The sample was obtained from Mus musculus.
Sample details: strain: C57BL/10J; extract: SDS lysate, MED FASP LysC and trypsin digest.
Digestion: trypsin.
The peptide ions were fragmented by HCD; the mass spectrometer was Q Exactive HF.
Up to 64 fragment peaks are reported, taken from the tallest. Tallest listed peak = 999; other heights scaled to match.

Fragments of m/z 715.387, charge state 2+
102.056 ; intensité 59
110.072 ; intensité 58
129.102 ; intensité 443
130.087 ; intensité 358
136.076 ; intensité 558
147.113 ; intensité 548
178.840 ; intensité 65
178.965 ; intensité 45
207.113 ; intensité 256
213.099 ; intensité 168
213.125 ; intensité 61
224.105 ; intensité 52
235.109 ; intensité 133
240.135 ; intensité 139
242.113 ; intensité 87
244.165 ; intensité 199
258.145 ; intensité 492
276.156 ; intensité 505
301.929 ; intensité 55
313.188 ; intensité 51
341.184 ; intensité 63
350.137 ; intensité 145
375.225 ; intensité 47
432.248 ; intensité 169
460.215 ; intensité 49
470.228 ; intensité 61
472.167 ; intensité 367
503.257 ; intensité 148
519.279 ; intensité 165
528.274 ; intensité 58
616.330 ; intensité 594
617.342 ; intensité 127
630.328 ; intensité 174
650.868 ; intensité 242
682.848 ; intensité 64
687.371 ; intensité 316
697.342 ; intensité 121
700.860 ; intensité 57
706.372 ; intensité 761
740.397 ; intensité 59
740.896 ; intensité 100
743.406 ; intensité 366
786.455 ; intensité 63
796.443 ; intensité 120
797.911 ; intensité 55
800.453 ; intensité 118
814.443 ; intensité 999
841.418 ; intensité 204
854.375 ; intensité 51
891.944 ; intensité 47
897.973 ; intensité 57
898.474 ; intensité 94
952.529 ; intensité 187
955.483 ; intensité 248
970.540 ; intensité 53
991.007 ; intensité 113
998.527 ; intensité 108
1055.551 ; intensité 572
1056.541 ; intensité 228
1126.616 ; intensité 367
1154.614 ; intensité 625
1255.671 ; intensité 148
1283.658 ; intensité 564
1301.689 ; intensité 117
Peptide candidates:
1. ESSRAVIAPSGVEK | 0.99
Mods: none
Chemical formula: C60H104N18O22
Matched intensity: 66%
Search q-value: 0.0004
Order taken from the database: S2-R4, A5-V6
Identified fragments: 102.056: a1; 129.102: y1-H2O; 130.087: y1-NH3; 147.113: y1; 224.105: internal PSG-H2O; 242.113: internal PSG; 258.145: y2-H2O; 276.156: y2; 341.184: internal PSGV; 375.225: y3; 432.248: y4; 460.215: b4; 470.228: internal PSGVE; 519.279: y5; 528.274: b11^2; 616.330: y6; 630.328: b6; 650.868: y13^2; 687.371: y7; 706.372: prec-H2O^2; 743.406: b7; 800.453: y8; 814.443: b8; 998.527: b10; 1055.551: b11; 1126.616: a12; 1154.614: b12; 1255.671: a13; 1283.658: b13